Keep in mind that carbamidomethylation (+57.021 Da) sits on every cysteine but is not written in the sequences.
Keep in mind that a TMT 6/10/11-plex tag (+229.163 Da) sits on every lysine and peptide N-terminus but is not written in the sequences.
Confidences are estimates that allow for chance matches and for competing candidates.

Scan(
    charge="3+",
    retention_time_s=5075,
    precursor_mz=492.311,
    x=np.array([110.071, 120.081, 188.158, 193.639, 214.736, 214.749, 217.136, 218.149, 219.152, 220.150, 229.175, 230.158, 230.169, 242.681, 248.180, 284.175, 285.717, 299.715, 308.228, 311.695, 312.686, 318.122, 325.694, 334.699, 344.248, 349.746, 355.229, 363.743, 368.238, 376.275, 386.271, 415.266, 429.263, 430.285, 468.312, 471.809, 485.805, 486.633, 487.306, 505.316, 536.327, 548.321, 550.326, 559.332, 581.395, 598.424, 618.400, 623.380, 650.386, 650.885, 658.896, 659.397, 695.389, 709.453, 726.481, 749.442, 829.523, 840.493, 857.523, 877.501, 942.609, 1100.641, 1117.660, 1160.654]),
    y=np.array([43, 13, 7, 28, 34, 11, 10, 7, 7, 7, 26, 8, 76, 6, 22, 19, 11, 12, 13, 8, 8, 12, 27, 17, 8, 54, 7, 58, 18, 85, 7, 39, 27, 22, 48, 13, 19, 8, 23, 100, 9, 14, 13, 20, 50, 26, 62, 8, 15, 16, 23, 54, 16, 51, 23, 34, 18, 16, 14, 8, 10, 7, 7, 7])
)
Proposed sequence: RVLQMLEK
Probability: 99%
Formula: C60[13C]8H121N15[15N]2O16S | Calculated monoisotopic mass: 1473.9107 Da | Bonds covered: 6 of 7 | Neutral mass: 1473.911 Da
Peak labels:
* 193.639 = b1++
* 230.169 = intact tag
* 299.715 = b3++
* 355.229 = b4-NH3++
* 363.743 = b4++
* 376.275 = y1
* 386.271 = b1
* 429.263 = b5++
* 468.312 = b2-NH3
* 485.805 = b6++
* 486.633 = precursor-NH3+++
* 487.306 = y2-H2O
* 505.316 = y2
* 536.327 = y7-H2O++
* 550.326 = b7++
* 581.395 = b3-NH3
* 598.424 = b3
* 618.400 = y3
* 709.453 = b4-NH3
* 726.481 = b4
* 749.442 = y4
* 829.523 = a5
* 840.493 = b5-NH3
* 857.523 = b5
* 877.501 = y5

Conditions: Digestion: trypsin.